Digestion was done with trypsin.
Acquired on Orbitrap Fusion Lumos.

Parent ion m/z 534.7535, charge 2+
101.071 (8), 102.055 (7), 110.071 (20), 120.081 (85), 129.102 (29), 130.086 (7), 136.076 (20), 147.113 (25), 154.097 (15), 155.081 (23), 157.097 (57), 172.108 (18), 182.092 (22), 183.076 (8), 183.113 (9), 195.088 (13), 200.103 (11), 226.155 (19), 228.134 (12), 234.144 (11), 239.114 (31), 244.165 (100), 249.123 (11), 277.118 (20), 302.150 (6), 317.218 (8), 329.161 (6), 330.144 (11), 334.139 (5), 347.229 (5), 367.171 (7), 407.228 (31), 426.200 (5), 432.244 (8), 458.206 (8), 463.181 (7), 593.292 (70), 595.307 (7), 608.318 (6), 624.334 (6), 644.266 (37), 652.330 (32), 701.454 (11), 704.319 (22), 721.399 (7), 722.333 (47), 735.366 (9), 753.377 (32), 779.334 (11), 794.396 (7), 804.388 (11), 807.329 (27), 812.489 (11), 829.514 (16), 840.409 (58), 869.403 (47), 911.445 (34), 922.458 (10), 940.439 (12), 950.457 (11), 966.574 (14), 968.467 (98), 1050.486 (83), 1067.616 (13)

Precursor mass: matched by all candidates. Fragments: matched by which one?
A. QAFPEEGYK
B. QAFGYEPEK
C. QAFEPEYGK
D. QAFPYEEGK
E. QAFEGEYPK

E, i.e. QAFEGEYPK.

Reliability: firm, 99%
Fragment ions: y1 147.113, y2 244.165, y3 407.228, y5 593.292, y6 722.333, y7 869.403, y8 940.439, b2 200.103, y1-H2O 129.102, y1-NH3 130.086, y2-H2O 226.155, y6-H2O 704.319, y7-H2O++ 426.200, b2-H2O 182.092, b2-NH3 183.076, b3-H2O 329.161, b3-NH3 330.144, b4-H2O 458.206, b6-H2O 644.266, b7-H2O 807.329, a1 101.071, a2 172.108, int. FE-CO 249.123, int. FE 277.118, int. FEG 334.139, int. FEGE 463.181, Imm-E 102.055, Imm-F 120.081, Imm-Y 136.076